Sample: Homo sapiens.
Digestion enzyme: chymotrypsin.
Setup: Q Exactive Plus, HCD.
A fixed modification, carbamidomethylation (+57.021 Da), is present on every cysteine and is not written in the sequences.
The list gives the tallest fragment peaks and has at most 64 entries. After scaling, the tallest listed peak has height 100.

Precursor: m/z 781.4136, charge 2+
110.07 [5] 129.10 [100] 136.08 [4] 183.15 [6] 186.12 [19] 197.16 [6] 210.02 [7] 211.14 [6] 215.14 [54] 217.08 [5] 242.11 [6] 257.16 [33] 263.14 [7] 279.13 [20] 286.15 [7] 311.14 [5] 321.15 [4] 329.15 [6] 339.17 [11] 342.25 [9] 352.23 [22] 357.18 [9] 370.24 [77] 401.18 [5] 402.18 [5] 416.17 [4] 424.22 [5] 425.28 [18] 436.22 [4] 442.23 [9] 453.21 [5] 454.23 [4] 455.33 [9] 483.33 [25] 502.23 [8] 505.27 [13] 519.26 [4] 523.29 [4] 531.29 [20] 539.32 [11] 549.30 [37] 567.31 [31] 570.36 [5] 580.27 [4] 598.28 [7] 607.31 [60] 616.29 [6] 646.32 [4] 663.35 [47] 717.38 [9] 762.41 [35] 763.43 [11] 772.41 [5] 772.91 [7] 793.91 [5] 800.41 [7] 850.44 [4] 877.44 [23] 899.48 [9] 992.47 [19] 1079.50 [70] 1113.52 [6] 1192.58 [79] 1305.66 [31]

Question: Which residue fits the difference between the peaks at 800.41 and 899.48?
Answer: Taking the difference yields 99.07, in agreement with valine (V), residue mass 99.07.

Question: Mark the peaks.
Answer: 136.08 -> imm. Y; 183.15 -> int PI-CO; 186.12 -> int GK; 211.14 -> int PI; 257.16 -> b(3); 342.25 -> a(4); 352.23 -> b(4)-H2O; 370.24 -> b(4); 453.21 -> y(3); 455.33 -> a(5); 483.33 -> b(5); 570.36 -> b(6); 646.32 -> y(5)-NH3; 663.35 -> y(5); 717.38 -> y(12) 2+; 762.41 -> y(6); 772.41 -> precursor-H2O 2+; 772.91 -> precursor-NH3 2+; 800.41 -> b(8); 877.44 -> y(7); 899.48 -> b(9); 992.47 -> y(8); 1079.50 -> y(9); 1192.58 -> y(10); 1305.66 -> y(11)

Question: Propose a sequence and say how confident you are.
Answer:
1) AGKILSDDVPIRDY	99%

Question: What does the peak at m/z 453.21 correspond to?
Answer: m/z: 453.21 | Ion: y(3) | Description: the last 3 residues (RDY), charge 1+

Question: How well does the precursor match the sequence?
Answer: The computed m/z is 781.4147; the error is therefore -1.4 ppm.